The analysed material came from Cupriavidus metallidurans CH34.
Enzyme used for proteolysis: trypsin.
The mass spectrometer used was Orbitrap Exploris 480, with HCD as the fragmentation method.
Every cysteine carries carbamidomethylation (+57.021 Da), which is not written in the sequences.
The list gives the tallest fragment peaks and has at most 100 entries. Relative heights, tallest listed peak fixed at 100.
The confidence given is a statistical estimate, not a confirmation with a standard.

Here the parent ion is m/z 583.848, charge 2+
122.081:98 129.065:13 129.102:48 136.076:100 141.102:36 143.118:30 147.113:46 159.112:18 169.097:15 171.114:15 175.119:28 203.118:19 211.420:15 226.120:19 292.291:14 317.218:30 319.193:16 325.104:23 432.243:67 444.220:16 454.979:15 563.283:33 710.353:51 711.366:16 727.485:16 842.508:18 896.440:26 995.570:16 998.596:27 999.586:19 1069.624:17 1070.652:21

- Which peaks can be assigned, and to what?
  141.102 is a2, 175.119 is y1, 998.596 is y10, 226.120 is b3, 842.508 is y8, 1069.624 is y11, 727.485 is y7, 169.097 is b2

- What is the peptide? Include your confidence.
  #1 PAGVDGLAVLVR | very high

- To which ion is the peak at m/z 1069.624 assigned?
  The m/z 1069.624 peak is y11, meaning the last 11 residues (AGVDGLAVLVR), charge 1+.

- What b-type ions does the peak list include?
  b2 and b3.